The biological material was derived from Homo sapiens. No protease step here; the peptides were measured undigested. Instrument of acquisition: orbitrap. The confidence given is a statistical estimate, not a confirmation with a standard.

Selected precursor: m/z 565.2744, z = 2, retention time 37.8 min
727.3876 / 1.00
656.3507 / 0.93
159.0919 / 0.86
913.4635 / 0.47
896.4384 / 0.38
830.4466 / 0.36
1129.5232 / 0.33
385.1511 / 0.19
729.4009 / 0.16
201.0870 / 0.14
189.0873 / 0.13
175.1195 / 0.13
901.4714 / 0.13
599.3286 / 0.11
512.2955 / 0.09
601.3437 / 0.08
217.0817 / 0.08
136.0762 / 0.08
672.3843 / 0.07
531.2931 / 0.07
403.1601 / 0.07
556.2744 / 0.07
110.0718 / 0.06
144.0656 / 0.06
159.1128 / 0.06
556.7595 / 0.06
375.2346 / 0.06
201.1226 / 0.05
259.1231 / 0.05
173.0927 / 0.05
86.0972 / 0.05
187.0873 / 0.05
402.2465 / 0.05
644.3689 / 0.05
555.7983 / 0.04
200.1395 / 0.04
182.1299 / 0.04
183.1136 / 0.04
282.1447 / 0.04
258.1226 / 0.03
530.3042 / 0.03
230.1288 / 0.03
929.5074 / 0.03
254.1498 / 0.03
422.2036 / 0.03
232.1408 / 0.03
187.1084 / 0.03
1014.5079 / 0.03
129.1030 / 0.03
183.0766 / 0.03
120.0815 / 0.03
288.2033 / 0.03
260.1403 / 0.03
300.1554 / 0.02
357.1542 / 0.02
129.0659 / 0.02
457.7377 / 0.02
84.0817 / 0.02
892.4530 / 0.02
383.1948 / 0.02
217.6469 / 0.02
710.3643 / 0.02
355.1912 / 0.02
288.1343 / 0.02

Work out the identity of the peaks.
175.1195 y_1, 288.2033 y_2, 375.2346 y_3, 512.2955 y_4, 599.3286 y_5, 656.3507 y_6, 727.3876 y_7, 913.4635 y_8, 1014.5079 y_9, 217.0817 b_2, 403.1601 b_3, 710.3643 y_7-NH3, 355.1912 y_7-H2O++, 896.4384 y_8-NH3, 385.1511 b_3-H2O, 189.0873 a_2, 556.2744 p-H2O++, 556.7595 p-NH3++, 129.0659 internal AG, 183.1136 internal SL-H2O, 201.1226 internal SL, 230.1288 internal WA-CO, 258.1226 internal WA, 260.1403 internal TW-CO, 288.1343 internal TW, 86.0972 imm L/I, 110.0718 imm H, 159.0919 imm W

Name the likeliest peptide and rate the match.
{"DTWAGSHSLR": 0.99}

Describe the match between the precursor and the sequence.
The theoretical m/z is 565.2729, which gives an error of +2.7 ppm.

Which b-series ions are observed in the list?
b2 and b3.

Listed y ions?
y1, y2, y3, y4, y5, y6, y7, y8 and y9.